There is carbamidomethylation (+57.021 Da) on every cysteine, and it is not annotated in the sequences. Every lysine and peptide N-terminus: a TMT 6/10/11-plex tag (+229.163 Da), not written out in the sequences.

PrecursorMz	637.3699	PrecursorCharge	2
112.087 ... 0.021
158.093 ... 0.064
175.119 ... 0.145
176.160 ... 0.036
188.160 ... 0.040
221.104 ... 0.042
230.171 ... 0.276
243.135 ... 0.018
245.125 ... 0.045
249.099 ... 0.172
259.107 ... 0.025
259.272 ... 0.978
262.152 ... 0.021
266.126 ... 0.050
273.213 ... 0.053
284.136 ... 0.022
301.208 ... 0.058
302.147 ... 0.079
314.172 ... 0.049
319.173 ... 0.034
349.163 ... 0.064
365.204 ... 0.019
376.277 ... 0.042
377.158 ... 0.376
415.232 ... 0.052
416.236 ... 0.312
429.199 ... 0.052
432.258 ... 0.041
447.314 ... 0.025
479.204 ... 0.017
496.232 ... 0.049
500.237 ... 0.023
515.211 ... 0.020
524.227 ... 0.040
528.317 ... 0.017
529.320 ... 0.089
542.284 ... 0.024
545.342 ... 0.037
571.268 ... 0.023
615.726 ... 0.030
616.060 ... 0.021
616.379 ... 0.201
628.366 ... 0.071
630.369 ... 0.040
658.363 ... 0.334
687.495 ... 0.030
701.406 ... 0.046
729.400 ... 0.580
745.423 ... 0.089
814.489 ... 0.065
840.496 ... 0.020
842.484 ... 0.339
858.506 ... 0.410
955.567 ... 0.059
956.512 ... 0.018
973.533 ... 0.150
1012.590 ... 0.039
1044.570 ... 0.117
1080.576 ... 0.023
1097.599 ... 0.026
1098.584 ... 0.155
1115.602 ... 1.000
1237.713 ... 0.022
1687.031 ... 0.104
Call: ADIEALLGSR (0.99)
PTMs: only the fixed ones | Molecular formula: C52[13C]4H97N14[15N]O18 | Calculated mass: 1272.7241 Da | Matched intensity: 52% | Cleavages seen: 9 of 9 | Source protein: GTPase Era (era, P42182) | Measured neutral mass: 1272.725 Da | Stretches of unproven order: none
Interpreted peaks:
112.087 ... 0.021 immonium R-NH3
158.093 ... 0.064 y1-NH3
175.119 ... 0.145 y1
176.160 ... 0.036 n/a
188.160 ... 0.040 n/a
221.104 ... 0.042 n/a
230.171 ... 0.276 whole tag
243.135 ... 0.018 internal IE
245.125 ... 0.045 y2-NH3
249.099 ... 0.172 n/a
259.107 ... 0.025 n/a
259.272 ... 0.978 n/a
262.152 ... 0.021 y2
266.126 ... 0.050 n/a
273.213 ... 0.053 a1
284.136 ... 0.022 n/a
301.208 ... 0.058 b1
302.147 ... 0.079 y3-NH3
314.172 ... 0.049 internal IEA
319.173 ... 0.034 y3
349.163 ... 0.064 n/a
365.204 ... 0.019 n/a
376.277 ... 0.042 n/a
377.158 ... 0.376 n/a
415.232 ... 0.052 y4-NH3
416.236 ... 0.312 b2
429.199 ... 0.052 internal DIEA
432.258 ... 0.041 y4
447.314 ... 0.025 n/a
479.204 ... 0.017 n/a
496.232 ... 0.049 n/a
500.237 ... 0.023 n/a
515.211 ... 0.020 n/a
524.227 ... 0.040 n/a
528.317 ... 0.017 y5-NH3
529.320 ... 0.089 b3
542.284 ... 0.024 n/a
545.342 ... 0.037 y5
571.268 ... 0.023 n/a
615.726 ... 0.030 n/a
616.060 ... 0.021 n/a
616.379 ... 0.201 y6
628.366 ... 0.071 parent-H2O++
630.369 ... 0.040 a4
658.363 ... 0.334 b4
687.495 ... 0.030 n/a
701.406 ... 0.046 a5
729.400 ... 0.580 b5
745.423 ... 0.089 y7
814.489 ... 0.065 a6
840.496 ... 0.020 y8-H2O
842.484 ... 0.339 b6
858.506 ... 0.410 y8
955.567 ... 0.059 b7
956.512 ... 0.018 y9-NH3
973.533 ... 0.150 y9
1012.590 ... 0.039 b8
1044.570 ... 0.117 n/a
1080.576 ... 0.023 n/a
1097.599 ... 0.026 n/a
1098.584 ... 0.155 n/a
1115.602 ... 1.000 n/a
1237.713 ... 0.022 n/a
1687.031 ... 0.104 n/a

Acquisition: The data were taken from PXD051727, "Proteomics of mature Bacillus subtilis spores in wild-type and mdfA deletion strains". The biological source of the sample is Bacillus subtilis PY79. Cleavage enzyme: trypsin. Spectra were acquired on Orbitrap Fusion.